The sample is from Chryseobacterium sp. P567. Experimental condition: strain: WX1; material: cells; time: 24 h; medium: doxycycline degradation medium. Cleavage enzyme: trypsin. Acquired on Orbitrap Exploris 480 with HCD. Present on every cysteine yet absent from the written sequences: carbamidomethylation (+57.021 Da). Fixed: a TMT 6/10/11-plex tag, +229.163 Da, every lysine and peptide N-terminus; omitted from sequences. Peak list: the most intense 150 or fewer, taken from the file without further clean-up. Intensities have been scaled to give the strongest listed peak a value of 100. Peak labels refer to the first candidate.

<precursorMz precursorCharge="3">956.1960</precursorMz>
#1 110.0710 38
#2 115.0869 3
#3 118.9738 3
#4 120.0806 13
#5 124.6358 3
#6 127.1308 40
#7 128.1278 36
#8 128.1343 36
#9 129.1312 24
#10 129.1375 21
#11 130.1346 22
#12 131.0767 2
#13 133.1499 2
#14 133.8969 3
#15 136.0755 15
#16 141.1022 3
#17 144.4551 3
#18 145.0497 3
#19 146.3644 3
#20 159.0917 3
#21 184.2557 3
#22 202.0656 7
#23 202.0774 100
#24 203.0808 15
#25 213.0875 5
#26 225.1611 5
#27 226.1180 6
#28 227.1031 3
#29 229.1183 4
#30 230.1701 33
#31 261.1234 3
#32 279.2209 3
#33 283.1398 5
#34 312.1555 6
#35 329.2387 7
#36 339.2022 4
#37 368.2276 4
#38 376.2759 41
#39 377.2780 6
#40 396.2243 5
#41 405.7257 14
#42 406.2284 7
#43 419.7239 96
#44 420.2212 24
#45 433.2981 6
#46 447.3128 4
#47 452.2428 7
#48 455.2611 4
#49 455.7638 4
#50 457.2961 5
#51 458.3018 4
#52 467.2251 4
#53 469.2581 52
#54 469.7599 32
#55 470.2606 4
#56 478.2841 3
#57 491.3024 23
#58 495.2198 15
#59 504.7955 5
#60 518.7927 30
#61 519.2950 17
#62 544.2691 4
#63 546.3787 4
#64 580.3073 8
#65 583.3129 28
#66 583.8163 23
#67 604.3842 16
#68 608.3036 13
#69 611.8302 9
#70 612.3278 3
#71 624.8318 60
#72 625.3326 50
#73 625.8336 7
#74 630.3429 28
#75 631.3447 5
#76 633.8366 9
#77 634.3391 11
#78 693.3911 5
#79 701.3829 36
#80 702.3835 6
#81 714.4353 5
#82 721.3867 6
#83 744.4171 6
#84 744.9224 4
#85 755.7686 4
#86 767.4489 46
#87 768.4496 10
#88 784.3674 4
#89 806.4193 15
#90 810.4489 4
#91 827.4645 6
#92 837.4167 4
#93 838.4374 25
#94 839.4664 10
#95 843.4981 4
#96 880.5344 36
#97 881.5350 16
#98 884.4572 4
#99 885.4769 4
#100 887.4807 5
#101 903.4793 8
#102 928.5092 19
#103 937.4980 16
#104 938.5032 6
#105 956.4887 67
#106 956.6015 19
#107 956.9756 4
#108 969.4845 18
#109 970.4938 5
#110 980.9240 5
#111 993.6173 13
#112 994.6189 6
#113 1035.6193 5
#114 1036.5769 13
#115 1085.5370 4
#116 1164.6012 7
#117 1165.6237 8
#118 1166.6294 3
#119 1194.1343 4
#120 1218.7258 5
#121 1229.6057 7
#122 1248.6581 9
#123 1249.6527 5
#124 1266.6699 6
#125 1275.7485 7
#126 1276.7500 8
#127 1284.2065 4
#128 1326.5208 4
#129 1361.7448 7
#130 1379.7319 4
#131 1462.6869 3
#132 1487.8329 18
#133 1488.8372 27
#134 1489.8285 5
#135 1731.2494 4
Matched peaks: 376.2759: y1 +K, 491.3024: y2 +D, 604.3842: y3 +I, 767.4489: y4 +Y, 880.5344: y5 +I, 993.6173: y6 +I, 1218.7258: y8 +PQ, 1275.7485: y9 +G, 1487.8329: y11 +PD, 744.4171: y11++, 329.2387: b1 +V, 630.3429: b3 +WD, 701.3829: b4 +A, 838.4374: b5 +H, 419.7239: b5++, 469.2581: b6++ +V, 1036.5769: b7 +V, 518.7927: b7++, 1165.6237: b8 +E, 583.3129: b8++, 1266.6699: b9 +T, 633.8366: b9++, 1248.6581: b9-H2O, 624.8318: b9-H2O++, 1361.7448: b10-H2O, 810.4489: a5, 213.0875: PD internal, 226.1180: PQ internal, 229.1183: VE internal, 283.1398: GPQ internal, 339.2022: PQI internal, 396.2243: GPQI internal, 495.2198: PDGPQ internal, 608.3036: PDGPQI internal, 110.0710: Imm-H, 136.0755: Imm-Y, 159.0917: Imm-W, 230.1701: cleaved tag, 127.1308: tag reporter, 128.1278: tag reporter, 128.1343: tag reporter, 129.1312: tag reporter, 129.1375: tag reporter, 130.1346: tag reporter, 377.2780: y1 iso1, 469.7599: b6++ iso1, 470.2606: b6++ iso2, 519.2950: b7++ iso1, 583.8163: b8++ iso1, 625.3326: b9-H2O++ iso1, 625.8336: b9-H2O++ iso2, 631.3447: b3 iso1, 634.3391: b9++ iso1, 702.3835: b4 iso1, 744.9224: y11++ iso1, 768.4496: y4 iso1, 881.5350: y5 iso1, 994.6189: y6 iso1, 1166.6294: b8 iso1, 1249.6527: b9-H2O iso1, 1276.7500: y9 iso1, 1488.8372: y11 iso1, 1489.8285: y11 iso2
Potential peptides: {"VWDAHVVETIPDGPQIIYIDK": "firm, 99%"}
Bond coverage: 17 of 20